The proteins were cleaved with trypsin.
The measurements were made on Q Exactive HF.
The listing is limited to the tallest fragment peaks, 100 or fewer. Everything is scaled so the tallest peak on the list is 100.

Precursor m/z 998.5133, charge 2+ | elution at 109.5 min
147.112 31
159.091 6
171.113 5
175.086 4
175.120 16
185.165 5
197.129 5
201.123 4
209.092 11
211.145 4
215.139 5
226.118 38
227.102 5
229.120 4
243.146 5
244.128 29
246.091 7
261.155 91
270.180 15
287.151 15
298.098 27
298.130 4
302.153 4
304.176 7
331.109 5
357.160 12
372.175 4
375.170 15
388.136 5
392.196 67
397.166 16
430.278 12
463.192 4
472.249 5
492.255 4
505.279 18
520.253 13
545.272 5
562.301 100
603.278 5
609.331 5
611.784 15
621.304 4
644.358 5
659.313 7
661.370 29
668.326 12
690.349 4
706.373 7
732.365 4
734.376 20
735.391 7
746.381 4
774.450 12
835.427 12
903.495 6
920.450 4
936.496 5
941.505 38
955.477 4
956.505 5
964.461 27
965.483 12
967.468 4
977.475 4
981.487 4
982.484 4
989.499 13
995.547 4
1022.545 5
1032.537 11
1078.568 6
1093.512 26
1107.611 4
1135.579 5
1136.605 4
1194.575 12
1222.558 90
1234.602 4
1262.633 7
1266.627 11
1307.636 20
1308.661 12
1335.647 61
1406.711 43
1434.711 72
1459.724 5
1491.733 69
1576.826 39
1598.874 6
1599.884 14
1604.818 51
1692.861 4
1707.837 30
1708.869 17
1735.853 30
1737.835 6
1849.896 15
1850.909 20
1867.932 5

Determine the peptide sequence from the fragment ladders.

The precursor ion (m/z 998.5133, charge 2+) has a neutral mass of 1995.012 Da.

Here is the y series, read from the C-terminus and starting from water plus a proton (19.018):
y1 147.112: +128.094 = K
y2 261.155: +114.043 = N
y3 392.196: +131.041 = M
y4 505.279: +113.083 = L/I
y5 562.301: +57.022 = G
y6 661.370: +99.069 = V
y7 774.450: +113.080 = L/I
y8 903.495: +129.045 = E
y9 1032.537: +129.042 = E
y11 1262.633: +230.096 = possibly E + T, or M + V
Last y ion to MH+: 733.39 = a gap, left open

b series, N-terminal end first, starting from the mass of a proton (1.007):
b2 304.176: +303.169 = possibly F + R
b4 520.253: +216.077 = possibly D + T, or E + S
b5 621.304: +101.051 = T
b6 734.376: +113.072 = L/I
b7 835.427: +101.051 = T
b8 964.461: +129.034 = E
b9 1093.512: +129.051 = E
b10 1222.558: +129.046 = E
b11 1335.647: +113.089 = L/I
b12 1434.711: +99.064 = V
b13 1491.733: +57.022 = G
b14 1604.818: +113.085 = L/I
b15 1735.853: +131.035 = M
b16 1849.896: +114.043 = N
From the end of the b ladder to the whole peptide (MH+, less water): 128.11 = K

That gives <gap 303.169><gap 216.077>TLTEEELVGLMNK; these steps do not settle the rest. L = Leu or Ile.

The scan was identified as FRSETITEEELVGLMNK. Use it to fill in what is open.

The gap of 303.169 is FR, calculated 303.170.
The gap of 216.077 is SE, calculated 216.075.
Peptide mass: 1994.998 Da (calculated).

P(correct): 0.90
Peaks accounted for:
* 147.112 = y1
* 171.113 = internal-GL
* 197.129 = internal-TI-H2O
* 215.139 = internal-TI
* 243.146 = y2-H2O
* 244.128 = y2-NH3
* 246.091 = internal-MN
* 261.155 = y2
* 270.180 = internal-LVG
* 287.151 = b2-NH3
* 302.153 = internal-GLM
* 304.176 = b2
* 372.175 = internal-EEL
* 375.170 = y3-NH3
* 388.136 = internal-EEE
* 392.196 = y3
* 492.255 = a4
* 505.279 = y4
* 520.253 = b4
* 545.272 = y5-NH3
* 562.301 = y5
* 611.784 = b10(2+)
* 621.304 = b5
* 659.313 = b11-H2O(2+)
* 661.370 = y6
* 668.326 = b11(2+)
* 734.376 = b6
* 774.450 = y7
* 835.427 = b7
* 903.495 = y8
* 964.461 = b8
* 989.499 = prec-H2O(2+)
* 1032.537 = y9
* 1093.512 = b9
* 1222.558 = b10
* 1262.633 = y11
* 1335.647 = b11
* 1406.711 = a12
* 1434.711 = b12
* 1459.724 = y13-NH3
* 1491.733 = b13
* 1576.826 = a14
* 1604.818 = b14
* 1735.853 = b15
* 1849.896 = b16
* 1850.909 = b16 M+1